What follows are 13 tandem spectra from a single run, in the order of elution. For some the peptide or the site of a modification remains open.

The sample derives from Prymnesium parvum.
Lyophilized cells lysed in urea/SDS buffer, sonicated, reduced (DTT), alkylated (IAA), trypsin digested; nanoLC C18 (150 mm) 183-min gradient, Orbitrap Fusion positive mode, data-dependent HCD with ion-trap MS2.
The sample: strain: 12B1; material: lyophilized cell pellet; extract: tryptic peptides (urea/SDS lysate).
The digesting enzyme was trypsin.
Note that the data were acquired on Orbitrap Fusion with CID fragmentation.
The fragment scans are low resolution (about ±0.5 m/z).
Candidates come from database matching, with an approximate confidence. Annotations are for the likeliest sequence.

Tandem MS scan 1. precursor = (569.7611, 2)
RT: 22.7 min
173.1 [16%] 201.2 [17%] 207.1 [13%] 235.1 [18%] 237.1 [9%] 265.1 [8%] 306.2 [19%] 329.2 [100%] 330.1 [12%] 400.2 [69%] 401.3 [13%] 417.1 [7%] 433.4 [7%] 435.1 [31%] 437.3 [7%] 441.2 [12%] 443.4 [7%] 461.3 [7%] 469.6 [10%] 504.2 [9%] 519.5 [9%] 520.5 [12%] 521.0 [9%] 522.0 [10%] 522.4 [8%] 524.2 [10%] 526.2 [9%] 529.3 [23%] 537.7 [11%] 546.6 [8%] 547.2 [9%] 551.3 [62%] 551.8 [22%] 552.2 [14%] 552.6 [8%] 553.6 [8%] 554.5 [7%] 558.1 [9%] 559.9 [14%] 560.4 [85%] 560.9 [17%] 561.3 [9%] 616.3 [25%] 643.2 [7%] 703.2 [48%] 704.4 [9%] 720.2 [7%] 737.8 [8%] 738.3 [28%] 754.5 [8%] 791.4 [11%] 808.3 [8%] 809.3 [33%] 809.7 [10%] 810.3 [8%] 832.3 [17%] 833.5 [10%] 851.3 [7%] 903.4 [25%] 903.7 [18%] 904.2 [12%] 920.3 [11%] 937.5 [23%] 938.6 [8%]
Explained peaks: a2 (207.1), b2 (235.1), y5(2+) (265.1), b3 (306.2), y3 (329.2), y4 (400.2), y4 isotope (401.3), b4-H2O (417.1), b4 (435.1), y9-H2O(2+) (443.4), b5-H2O (504.2), y5 (529.3), parent-H2O(2+) (560.4), y6 (616.3), y7 (703.2), b7-H2O (720.2), b7 (738.3), b8 (809.3), y8 (832.3), y8 isotope (833.5), y9 (903.4)
Peptide: AYAESSEAPGR at M+1
Confidence: 99%

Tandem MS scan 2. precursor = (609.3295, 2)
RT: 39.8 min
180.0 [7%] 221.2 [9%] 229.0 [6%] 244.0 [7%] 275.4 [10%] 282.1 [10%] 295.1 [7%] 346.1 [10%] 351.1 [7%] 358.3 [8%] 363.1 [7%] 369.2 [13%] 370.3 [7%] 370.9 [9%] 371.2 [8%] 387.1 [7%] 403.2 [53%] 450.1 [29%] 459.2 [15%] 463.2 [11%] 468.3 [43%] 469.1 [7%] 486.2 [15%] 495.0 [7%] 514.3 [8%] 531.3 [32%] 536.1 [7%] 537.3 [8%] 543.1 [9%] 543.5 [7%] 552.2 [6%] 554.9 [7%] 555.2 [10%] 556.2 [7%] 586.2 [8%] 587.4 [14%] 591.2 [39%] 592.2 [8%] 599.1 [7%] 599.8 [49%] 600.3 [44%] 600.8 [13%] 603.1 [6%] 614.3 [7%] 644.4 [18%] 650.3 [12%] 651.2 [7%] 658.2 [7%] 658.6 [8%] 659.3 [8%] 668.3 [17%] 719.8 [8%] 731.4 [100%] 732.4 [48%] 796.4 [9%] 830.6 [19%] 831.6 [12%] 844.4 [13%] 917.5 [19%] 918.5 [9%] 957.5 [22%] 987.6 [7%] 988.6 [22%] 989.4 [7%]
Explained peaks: b2 (229.0), b3-H2O (282.1), y3 (346.1), b4-H2O (369.2), b4 (387.1), y4 (403.2), y9(2+) (459.2), b5-H2O (468.3), b5 (486.2), y10(2+) (495.0), y5-NH3 (514.3), y5 (531.3), b6-H2O (555.2), parent-H2O(2+) (599.8), y6 (644.4), b7-H2O (668.3), y7 (731.4), y7 isotope (732.4), b8-H2O (796.4), y9 (917.5), y9 isotope (918.5), y10 (988.6), y10 isotope (989.4)
Peptide: EVASVSIQGAQK at M+1
Confidence: 99%

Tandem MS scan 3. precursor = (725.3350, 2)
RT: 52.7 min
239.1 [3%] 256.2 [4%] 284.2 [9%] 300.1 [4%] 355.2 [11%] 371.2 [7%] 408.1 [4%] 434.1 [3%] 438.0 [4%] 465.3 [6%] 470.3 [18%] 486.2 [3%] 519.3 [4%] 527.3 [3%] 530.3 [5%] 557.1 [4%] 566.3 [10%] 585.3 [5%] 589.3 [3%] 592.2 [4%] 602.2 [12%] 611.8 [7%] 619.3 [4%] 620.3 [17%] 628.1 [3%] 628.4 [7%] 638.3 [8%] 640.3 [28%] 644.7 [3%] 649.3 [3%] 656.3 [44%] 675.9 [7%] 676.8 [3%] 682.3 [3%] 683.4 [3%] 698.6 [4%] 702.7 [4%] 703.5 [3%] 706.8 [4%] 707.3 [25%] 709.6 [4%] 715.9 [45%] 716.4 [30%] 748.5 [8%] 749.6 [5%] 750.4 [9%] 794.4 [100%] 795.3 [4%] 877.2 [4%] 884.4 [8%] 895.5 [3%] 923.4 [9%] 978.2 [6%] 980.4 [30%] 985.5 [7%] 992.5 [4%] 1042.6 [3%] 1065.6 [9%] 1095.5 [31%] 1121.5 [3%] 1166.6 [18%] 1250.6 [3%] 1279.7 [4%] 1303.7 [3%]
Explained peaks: a3 (256.2), b3 (284.2), b4 (355.2), y3 (408.1), y4 (465.3), b5 (470.3), b6 (527.3), y5 (566.3), b7-H2O (638.3), y12(2+) (640.3), b7 (656.3), y13(2+) (675.9), parent-H2O(2+) (715.9), y7 (794.4), y7 isotope (795.3), b9 (884.4), y8 (923.4), y9 (980.4), b10 (985.5), b11 (1042.6), y10 (1095.5), y11 (1166.6), y12 (1279.7), b13 (1303.7)
Peptide: VALADGEPMTGTC[Carbamidomethyl]K
Confidence: 99%

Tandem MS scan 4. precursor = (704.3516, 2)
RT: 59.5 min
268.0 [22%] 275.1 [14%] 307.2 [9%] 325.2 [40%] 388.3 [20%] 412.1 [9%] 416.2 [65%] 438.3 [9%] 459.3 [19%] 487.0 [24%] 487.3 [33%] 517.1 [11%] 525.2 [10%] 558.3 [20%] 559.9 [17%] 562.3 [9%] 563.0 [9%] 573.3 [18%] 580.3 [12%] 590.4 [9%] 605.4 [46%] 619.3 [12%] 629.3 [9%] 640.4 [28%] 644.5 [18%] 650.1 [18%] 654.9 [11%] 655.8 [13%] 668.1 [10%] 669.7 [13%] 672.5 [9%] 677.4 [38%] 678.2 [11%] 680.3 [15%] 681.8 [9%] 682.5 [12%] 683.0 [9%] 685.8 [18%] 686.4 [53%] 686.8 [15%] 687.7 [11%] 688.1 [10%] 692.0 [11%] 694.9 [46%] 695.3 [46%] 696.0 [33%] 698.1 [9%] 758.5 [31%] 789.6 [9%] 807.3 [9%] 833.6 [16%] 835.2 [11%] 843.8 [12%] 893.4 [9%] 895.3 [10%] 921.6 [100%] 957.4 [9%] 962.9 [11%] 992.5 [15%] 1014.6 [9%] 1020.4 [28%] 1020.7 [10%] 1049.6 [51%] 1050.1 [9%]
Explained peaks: y3 (388.3), b4 (416.2), y4 (459.3), b5 (487.3), y5 (573.3), y11(2+) (605.4), y6 (644.5), parent-H2O(2+) (695.3), y7 (758.5), y8 (921.6), y9 (992.5), b10 (1020.4), y10 (1049.6)
Peptide: [Formyl]-GLC[Carbamidomethyl]GAYNANAIKK
Confidence: 90%

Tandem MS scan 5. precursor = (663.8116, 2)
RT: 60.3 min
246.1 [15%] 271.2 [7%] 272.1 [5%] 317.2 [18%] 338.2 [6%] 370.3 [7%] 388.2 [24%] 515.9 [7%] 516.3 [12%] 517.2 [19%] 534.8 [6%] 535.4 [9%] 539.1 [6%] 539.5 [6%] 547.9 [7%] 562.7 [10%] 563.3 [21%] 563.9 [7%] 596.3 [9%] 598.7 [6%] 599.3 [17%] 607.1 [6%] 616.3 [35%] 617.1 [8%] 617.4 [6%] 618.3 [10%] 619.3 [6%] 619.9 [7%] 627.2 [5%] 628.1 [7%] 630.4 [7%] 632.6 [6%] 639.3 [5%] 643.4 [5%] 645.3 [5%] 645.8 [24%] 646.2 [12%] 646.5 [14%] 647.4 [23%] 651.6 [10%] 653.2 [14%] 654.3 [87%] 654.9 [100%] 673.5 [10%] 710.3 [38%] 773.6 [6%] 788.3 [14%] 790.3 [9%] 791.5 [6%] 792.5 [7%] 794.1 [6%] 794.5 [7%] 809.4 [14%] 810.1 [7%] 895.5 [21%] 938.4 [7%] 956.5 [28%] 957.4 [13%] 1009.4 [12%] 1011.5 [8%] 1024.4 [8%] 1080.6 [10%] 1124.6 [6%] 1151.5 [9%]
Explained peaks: y2 (246.1), y3 (317.2), y4-H2O (370.3), y4 (388.2), y5 (516.3), y10(2+) (563.3), y6-NH3 (630.4), y6 (647.4), parent-H2O(2+) (654.3), y7 (794.5), y8 (895.5), b8 (938.4), b9 (1009.4), y9 (1024.4), b10 (1080.6), b11 (1151.5)
Peptide: AETETFMQAAAR at M+1
Confidence: 99%

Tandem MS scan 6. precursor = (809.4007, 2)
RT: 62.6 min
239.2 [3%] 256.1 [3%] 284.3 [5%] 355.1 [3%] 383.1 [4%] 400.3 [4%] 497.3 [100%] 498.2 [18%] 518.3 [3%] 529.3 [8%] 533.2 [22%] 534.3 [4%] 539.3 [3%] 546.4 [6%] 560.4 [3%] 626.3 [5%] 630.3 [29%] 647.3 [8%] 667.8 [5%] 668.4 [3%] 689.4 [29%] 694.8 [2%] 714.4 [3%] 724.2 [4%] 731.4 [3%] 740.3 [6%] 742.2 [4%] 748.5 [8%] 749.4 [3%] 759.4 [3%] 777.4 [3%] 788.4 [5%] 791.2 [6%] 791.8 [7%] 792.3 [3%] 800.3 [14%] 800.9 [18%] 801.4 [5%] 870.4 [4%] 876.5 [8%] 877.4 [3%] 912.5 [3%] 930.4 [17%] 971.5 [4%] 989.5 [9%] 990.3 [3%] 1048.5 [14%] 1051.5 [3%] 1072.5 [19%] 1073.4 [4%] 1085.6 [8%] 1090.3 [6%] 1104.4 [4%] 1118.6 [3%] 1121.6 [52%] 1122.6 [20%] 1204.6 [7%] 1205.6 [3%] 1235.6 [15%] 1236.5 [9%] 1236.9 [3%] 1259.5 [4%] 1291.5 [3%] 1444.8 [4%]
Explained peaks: b3-NH3 (239.2), b3 (256.1), y4 (533.2), y4 isotope (534.3), y5-NH3 (630.3), y5 (647.3), a8 (714.4), y6-NH3 (731.4), y6 (748.5), y6 isotope (749.4), parent-H2O(2+) (800.3), b9 (870.4), y7 (876.5), y7 isotope (877.4), b10 (971.5), y8 (989.5), y8 isotope (990.3), b11 (1085.6), y10 (1204.6), y10 isotope (1205.6)
Peptide: AP[Oxidation]AASSQLQTNPFNR
Confidence: 70%
Other contenders: something unlisted (prob. 30%)

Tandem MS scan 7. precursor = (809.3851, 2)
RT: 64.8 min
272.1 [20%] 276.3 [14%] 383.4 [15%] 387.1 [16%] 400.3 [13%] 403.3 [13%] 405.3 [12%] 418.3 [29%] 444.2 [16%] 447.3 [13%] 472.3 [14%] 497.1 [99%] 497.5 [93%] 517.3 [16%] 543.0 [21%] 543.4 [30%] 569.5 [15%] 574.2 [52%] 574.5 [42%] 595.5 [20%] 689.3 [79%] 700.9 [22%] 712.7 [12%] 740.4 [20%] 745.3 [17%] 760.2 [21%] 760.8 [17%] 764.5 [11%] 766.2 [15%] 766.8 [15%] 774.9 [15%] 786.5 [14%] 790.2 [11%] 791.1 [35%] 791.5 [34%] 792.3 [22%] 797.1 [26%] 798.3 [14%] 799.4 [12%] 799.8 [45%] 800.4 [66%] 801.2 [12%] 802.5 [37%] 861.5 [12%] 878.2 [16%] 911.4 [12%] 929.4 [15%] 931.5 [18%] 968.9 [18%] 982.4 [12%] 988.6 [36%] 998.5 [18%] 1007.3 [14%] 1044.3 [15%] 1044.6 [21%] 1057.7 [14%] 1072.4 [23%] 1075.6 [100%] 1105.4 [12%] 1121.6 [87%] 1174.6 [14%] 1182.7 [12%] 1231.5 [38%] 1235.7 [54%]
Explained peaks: b3 (272.1), b4 (387.1), y4-H2O (400.3), y4 (418.3), b5 (444.2), y5 (517.3), b6 (543.4), y6 (574.2), y7 (689.3), parent-H2O(2+) (800.4), y8 (802.5), b10-H2O (911.4), b10 (929.4), y9 (931.5), y10 (988.6), b11 (1044.6), y11 (1075.6), y12 (1174.6), b13-H2O (1182.7), y13 (1231.5)
Peptide: VGDDGVSGELN[Deamidated]GVGVSR
Confidence: 99%

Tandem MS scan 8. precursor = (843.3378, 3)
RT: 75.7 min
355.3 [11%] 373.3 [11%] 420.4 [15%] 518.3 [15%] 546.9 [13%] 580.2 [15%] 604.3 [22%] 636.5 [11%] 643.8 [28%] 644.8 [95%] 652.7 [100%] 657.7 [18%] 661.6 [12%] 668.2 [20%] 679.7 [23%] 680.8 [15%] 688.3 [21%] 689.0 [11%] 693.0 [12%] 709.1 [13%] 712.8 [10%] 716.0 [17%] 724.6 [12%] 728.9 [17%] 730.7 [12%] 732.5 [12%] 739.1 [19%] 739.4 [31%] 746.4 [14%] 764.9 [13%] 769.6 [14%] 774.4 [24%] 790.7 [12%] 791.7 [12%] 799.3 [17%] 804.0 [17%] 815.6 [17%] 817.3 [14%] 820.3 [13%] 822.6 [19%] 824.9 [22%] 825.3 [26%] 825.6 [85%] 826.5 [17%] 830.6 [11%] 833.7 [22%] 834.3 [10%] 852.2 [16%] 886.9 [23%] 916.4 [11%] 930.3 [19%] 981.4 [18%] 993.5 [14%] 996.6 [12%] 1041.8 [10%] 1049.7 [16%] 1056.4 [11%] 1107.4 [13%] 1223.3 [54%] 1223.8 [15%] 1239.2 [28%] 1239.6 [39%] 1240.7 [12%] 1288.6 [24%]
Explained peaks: y11(2+) (644.8), y5 (668.2), y6 (739.4), b13(2+) (774.4), y7-H2O (834.3), y7 (852.2), b16(2+) (930.3), b10 (1239.6), b10 isotope (1240.7), y11 (1288.6)
Peptide: GQEMC[Carbamidomethyl]DHYM[Oxidation]APPNQLAMAC[Carbamidomethyl]MR at M+1
Confidence: 30%
Other contenders: GQEMC[Carbamidomethyl]DHYMAPP[Oxidation]NQLAMAC[Carbamidomethyl]MR at M+1 (prob. 30%); GQEM[Oxidation]C[Carbamidomethyl]DHYMAPPNQLAMAC[Carbamidomethyl]MR at M+1 (prob. 15%); GQEMC[Carbamidomethyl]DHYMAP[Oxidation]PNQLAMAC[Carbamidomethyl]MR at M+1 (prob. 5%); something unlisted (prob. 20%)

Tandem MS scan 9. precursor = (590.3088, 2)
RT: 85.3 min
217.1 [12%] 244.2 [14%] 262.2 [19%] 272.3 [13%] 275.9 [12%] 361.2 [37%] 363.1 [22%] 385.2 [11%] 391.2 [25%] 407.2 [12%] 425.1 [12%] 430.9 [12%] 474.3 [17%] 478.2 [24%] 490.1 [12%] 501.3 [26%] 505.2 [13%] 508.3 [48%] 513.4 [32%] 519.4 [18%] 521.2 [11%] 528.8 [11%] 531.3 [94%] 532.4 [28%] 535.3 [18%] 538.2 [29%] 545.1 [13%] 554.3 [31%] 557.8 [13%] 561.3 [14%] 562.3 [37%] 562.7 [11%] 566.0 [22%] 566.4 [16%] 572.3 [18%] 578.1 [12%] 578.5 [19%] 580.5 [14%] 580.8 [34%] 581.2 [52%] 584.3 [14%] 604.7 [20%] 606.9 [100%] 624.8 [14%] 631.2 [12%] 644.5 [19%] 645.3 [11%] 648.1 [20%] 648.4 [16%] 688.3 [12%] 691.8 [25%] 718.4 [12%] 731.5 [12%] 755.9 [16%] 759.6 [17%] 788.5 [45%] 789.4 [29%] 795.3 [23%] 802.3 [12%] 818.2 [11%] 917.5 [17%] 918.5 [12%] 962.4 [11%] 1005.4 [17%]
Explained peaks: b3 or y2-H2O (244.2), y2 (262.2), y3 (361.2), a4 (363.1), b4 (391.2), y4 (474.3), y5 (531.3), y5 isotope (532.4), b6 (535.3), y11(2+) (561.3), parent-H2O(2+) (581.2), y6 (644.5), b7 (648.4), y7 (731.5), y8 (788.5), y8 isotope (789.4), b10 (917.5), b10 isotope (918.5)
Peptide: GDAFGSLGLVSR at M+1
Confidence: 99%

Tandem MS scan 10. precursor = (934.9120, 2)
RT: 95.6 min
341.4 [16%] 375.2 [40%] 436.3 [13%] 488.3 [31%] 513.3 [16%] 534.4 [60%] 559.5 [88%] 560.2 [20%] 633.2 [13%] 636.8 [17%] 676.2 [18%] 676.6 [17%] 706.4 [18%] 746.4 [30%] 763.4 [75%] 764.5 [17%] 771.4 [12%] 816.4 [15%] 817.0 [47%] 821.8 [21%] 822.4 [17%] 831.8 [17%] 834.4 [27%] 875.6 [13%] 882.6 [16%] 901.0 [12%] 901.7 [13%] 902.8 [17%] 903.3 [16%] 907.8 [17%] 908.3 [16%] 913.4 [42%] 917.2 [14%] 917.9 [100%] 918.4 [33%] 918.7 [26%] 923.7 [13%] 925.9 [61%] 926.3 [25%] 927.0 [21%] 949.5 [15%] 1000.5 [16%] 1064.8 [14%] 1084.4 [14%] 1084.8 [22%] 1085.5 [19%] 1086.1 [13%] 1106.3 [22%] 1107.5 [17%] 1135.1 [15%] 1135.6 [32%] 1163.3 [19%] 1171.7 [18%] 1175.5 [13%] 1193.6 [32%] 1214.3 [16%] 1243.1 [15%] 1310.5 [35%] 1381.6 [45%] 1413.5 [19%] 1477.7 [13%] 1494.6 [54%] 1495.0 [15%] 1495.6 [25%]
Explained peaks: y4 (375.2), y5 (488.3), b5 (513.3), y6 (559.5), b6 (676.2), y7 (706.4), y8 (763.4), y9-H2O (816.4), y16(2+) (821.8), y9 (834.4), b8-NH3 (903.3), parent-H2O(2+) (925.9), y10 (949.5), b10 (1106.3), b10 isotope (1107.5), b11 (1163.3), y12-H2O (1175.5), y12 (1193.6), b12 (1310.5), b13 (1381.6), y14 (1413.5), b14-NH3 (1477.7), b14 (1494.6)
Peptide: [Formyl]-VVDNGYDEDAGFAINGGK
Confidence: 90%

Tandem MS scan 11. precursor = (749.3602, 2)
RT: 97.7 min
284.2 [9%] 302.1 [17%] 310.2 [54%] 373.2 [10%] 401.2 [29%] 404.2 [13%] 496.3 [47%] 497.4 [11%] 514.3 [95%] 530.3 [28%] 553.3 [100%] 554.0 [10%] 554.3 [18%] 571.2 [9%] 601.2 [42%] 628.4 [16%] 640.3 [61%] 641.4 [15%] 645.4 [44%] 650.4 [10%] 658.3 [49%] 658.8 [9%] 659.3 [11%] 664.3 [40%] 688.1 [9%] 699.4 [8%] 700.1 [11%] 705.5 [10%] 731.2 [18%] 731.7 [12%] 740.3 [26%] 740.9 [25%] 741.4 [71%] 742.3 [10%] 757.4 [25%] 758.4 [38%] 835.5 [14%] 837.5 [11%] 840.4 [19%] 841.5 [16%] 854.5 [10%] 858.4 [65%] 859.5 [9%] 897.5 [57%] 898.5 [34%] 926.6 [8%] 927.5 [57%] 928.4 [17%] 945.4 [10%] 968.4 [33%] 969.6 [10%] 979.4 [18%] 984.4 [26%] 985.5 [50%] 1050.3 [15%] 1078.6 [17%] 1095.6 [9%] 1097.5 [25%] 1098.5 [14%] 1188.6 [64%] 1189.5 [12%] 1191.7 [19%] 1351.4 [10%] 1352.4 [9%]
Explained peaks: b3-H2O (284.2), b3 (302.1), y2 (310.2), a4 (373.2), b4 (401.2), y3 (496.3), y3 isotope (497.4), b5 (530.3), y4 (553.3), b6 (601.2), y5 (640.3), y5 isotope (641.4), b7 (658.3), parent-H2O(2+) (740.3), y6 (741.4), y6 isotope (742.3), b8 (757.4), y7 or b9-H2O (840.4), b9 (858.4), b9 isotope (859.5), y8 (897.5), y8 isotope (898.5), b10-H2O (927.5), b10-H2O isotope (928.4), b10 (945.4), y9 (968.4), y9 isotope (969.6), b11-H2O (984.4), y10 (1097.5), y10 isotope (1098.5), b12 (1188.6), b12 isotope (1189.5)
Peptide: [Formyl]-TTAVEAGVTSGWYK
Confidence: 90%

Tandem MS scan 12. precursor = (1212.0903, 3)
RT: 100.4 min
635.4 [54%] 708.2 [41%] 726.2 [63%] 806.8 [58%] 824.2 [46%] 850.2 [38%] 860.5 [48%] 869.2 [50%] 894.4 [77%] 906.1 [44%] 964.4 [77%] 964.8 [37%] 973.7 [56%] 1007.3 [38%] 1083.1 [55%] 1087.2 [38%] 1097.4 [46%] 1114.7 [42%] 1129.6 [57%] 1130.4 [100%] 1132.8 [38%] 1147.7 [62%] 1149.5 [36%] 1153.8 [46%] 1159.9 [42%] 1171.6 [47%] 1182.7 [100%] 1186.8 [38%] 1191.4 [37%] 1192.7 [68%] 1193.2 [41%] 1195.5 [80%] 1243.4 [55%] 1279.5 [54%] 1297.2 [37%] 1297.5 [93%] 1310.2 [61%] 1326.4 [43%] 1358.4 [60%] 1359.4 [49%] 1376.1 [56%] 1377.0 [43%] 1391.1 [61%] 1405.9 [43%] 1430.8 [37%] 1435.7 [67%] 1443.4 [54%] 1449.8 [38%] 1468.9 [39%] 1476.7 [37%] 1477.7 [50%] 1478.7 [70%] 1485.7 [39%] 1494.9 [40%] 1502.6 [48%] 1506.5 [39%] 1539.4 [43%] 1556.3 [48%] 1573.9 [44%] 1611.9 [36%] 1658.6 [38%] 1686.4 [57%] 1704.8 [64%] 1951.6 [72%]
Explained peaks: b6 (824.2), y7 (894.4), y19(2+) (1195.5), y10 (1297.5), y21(2+) (1326.4), b11 (1358.4), b11 isotope (1359.4), y23(2+) (1405.9), y24(2+) (1485.7), b25(2+) (1556.3), b16 (1951.6)
Peptide: SC[Carbamidomethyl]DDWC[Carbamidomethyl]GTFDNC[Carbamidomethyl]GEC[Carbamidomethyl]SAQWDC[Carbamidomethyl]QWQGTSC[Carbamidomethyl]R at M+1
Confidence: 99%

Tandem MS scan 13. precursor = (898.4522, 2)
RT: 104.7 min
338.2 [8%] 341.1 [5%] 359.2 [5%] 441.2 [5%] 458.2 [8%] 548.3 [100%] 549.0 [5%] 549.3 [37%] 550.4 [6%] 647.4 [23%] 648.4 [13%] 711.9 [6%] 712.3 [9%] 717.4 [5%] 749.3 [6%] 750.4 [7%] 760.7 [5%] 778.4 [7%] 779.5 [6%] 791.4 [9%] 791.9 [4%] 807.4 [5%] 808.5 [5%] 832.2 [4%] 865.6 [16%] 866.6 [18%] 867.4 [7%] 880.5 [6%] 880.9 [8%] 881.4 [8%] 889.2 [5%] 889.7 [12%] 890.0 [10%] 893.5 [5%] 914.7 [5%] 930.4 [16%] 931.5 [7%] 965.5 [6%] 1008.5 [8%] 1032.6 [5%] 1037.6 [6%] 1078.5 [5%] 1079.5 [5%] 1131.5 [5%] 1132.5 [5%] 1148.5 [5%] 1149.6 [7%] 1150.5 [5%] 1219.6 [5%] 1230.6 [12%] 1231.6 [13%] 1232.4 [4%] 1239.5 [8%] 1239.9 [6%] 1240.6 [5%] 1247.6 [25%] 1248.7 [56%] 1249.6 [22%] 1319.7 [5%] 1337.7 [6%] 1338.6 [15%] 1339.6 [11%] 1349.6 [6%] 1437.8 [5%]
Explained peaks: y2 (338.2), b3-H2O (341.1), b3 (359.2), b4-NH3 (441.2), b4 (458.2), y4 (548.3), y5 (647.4), y5 isotope (648.4), b6 (717.4), y6 (778.4), y7 (865.6), parent-H2O(2+) (889.7), b8 (931.5), y9 (1079.5), b10-H2O (1131.5), b10-NH3 (1132.5), b10 (1149.6), b10 isotope (1150.5), b11-H2O (1230.6), b11-NH3 (1231.6), b11-NH3 isotope (1232.4), y10 (1239.5), b11 (1248.7), b11 isotope (1249.6), y11 (1338.6), y11 isotope (1339.6), y12 (1437.8)
Peptide: NPFVVC[Carbamidomethyl]N[Deamidated]VSMVPIYR
Confidence: 50%
Other contenders: NPFVVC[Carbamidomethyl]NVSMVPIYR at M+1 (prob. 35%)